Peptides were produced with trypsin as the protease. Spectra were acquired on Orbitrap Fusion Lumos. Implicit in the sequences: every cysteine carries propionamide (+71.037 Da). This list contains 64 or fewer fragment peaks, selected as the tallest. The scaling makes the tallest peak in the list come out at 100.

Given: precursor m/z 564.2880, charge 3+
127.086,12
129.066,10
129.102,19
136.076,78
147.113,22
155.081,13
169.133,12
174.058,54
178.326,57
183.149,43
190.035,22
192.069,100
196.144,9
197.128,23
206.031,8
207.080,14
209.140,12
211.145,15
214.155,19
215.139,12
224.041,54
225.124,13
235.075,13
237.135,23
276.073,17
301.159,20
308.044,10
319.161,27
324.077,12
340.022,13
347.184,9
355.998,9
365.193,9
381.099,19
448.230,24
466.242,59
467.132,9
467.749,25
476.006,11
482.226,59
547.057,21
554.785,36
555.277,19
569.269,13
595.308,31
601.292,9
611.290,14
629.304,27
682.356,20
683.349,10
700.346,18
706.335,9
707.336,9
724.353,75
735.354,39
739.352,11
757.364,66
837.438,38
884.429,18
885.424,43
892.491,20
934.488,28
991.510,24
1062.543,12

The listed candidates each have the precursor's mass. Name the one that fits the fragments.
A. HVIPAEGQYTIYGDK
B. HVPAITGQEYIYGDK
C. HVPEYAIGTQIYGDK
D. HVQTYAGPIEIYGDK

Select D (HVQTYAGPIEIYGDK).

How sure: very high
Matched peaks:
mz,ion
127.086,internal-GP-CO
129.066,internal-AG
129.102,y1-H2O
136.076,Imm-Y
147.113,y1
155.081,internal-GP
183.149,internal-PI-CO
209.140,a2
211.145,internal-PI
237.135,b2
319.161,y3
347.184,b3-H2O
365.193,b3
448.230,b4-H2O
466.242,b4
467.749,y8++
482.226,y4
595.308,y5
611.290,b5-H2O
629.304,b5
700.346,b6
706.335,y6-H2O
724.353,y6
739.352,b7-H2O
757.364,b7
837.438,y7
934.488,y8
991.510,y9
1062.543,y10